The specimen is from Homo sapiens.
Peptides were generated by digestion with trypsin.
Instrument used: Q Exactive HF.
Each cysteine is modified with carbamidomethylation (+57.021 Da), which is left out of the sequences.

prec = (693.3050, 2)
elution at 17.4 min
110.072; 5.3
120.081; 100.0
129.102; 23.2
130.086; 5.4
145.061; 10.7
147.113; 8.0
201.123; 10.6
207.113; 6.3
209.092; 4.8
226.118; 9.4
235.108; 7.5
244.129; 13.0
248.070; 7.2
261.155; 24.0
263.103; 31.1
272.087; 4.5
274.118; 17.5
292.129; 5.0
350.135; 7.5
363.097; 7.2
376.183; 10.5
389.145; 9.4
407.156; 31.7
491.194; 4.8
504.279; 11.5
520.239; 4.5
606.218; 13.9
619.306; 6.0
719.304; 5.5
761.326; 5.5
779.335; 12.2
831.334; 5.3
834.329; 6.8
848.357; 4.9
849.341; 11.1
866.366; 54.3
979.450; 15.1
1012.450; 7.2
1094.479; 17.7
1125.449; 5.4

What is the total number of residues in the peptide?
The peptide is 12 residues long.

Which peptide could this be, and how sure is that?
GSFDISCDKDNK
Certainty: secure

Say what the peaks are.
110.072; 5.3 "none"
120.081; 100.0 "F immonium"
129.102; 23.2 "y1-H2O"
130.086; 5.4 "y1-NH3"
145.061; 10.7 "b2"
147.113; 8.0 "y1"
201.123; 10.6 "IS internal"
207.113; 6.3 "SF-CO internal"
209.092; 4.8 "none"
226.118; 9.4 "none"
235.108; 7.5 "SF internal"
244.129; 13.0 "y2-NH3"
248.070; 7.2 "SC internal"
261.155; 24.0 "y2"
263.103; 31.1 "FD internal"
272.087; 4.5 "none"
274.118; 17.5 "b3-H2O"
292.129; 5.0 "b3"
350.135; 7.5 "SFD internal"
363.097; 7.2 "SCD internal"
376.183; 10.5 "y3"
389.145; 9.4 "b4-H2O"
407.156; 31.7 "b4"
491.194; 4.8 "SCDK internal"
504.279; 11.5 "y4"
520.239; 4.5 "b5"
606.218; 13.9 "none"
619.306; 6.0 "y5"
719.304; 5.5 "none"
761.326; 5.5 "y6-H2O"
779.335; 12.2 "y6"
831.334; 5.3 "none"
834.329; 6.8 "none"
848.357; 4.9 "y7-H2O"
849.341; 11.1 "y7-NH3"
866.366; 54.3 "y7"
979.450; 15.1 "y8"
1012.450; 7.2 "none"
1094.479; 17.7 "y9"
1125.449; 5.4 "b10"

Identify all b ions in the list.
b2, b3, b4, b5 and b10.